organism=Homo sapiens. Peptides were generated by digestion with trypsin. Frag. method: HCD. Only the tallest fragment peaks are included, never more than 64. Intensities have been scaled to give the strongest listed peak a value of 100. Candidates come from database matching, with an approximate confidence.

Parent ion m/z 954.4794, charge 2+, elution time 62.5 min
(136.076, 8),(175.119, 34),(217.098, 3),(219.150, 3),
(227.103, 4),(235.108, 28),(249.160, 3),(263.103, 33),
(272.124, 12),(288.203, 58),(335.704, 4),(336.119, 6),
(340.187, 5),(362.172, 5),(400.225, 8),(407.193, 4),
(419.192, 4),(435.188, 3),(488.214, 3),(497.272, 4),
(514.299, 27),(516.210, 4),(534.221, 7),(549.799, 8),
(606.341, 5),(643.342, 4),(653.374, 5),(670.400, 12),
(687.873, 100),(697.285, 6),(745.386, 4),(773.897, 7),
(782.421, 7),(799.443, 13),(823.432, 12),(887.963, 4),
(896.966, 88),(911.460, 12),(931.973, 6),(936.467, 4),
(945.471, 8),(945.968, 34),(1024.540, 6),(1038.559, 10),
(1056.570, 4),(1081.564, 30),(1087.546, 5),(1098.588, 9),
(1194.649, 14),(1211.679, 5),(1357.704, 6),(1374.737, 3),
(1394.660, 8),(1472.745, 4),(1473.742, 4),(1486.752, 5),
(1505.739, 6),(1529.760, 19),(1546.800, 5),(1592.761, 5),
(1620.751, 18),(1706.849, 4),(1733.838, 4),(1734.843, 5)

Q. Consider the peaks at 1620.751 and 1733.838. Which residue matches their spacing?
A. The gap is 113.087, which matches leucine or isoleucine (L/I), residue mass 113.084.

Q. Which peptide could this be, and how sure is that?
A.
1. N[Deamidated]FVGDYLGLEERPELR (confidence 99%)

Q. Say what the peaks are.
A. [(136.076, "immonium Y"), (175.119, "y(1)"), (227.103, "int. PE"), (235.108, "a(2)"), (263.103, "b(2)"), (272.124, "int. VGD"), (288.203, "y(2)"), (336.119, "int. GDY"), (340.187, "int. PEL"), (362.172, "b(3)"), (419.192, "b(4)"), (435.188, "int. VGDY"), (497.272, "y(4)-NH3"), (514.299, "y(4)"), (516.210, "b(5)-H2O"), (534.221, "b(5)"), (549.799, "y(9)(2+)"), (606.341, "y(10)(2+)"), (653.374, "y(5)-NH3"), (670.400, "y(5)"), (687.873, "y(11)(2+)"), (697.285, "b(6)"), (745.386, "y(12)(2+)"), (773.897, "y(13)(2+)"), (782.421, "y(6)-NH3"), (799.443, "y(6)"), (823.432, "y(14)(2+)"), (887.963, "y(15)-H2O(2+)"), (896.966, "y(15)(2+)"), (911.460, "y(7)-NH3"), (945.471, "precursor-H2O(2+)"), (945.968, "precursor-NH3(2+)"), (1024.540, "y(8)-NH3"), (1081.564, "y(9)-NH3"), (1098.588, "y(9)"), (1194.649, "y(10)-NH3"), (1211.679, "y(10)"), (1357.704, "y(11)-NH3"), (1374.737, "y(11)"), (1394.660, "b(12)"), (1472.745, "y(12)-NH3"), (1473.742, "y(12)-NH3+i"), (1529.760, "y(13)-NH3"), (1546.800, "y(13)"), (1592.761, "a(14)"), (1620.751, "b(14)"), (1733.838, "b(15)"), (1734.843, "b(15)+i")]

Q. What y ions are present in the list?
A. y1, y2, y4, y5, y6, y9, y10, y11, y12, y13, y14 and y15.

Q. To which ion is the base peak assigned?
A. mz=687.873; ion=y(11)(2+); description=the last 11 residues (YLGLEERPELR), charge 2+

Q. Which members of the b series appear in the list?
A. b2, b3, b4, b5, b6, b12, b14 and b15.

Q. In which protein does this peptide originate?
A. Unconventional myosin-If (MYO1F, O00160), residues 738 to 753.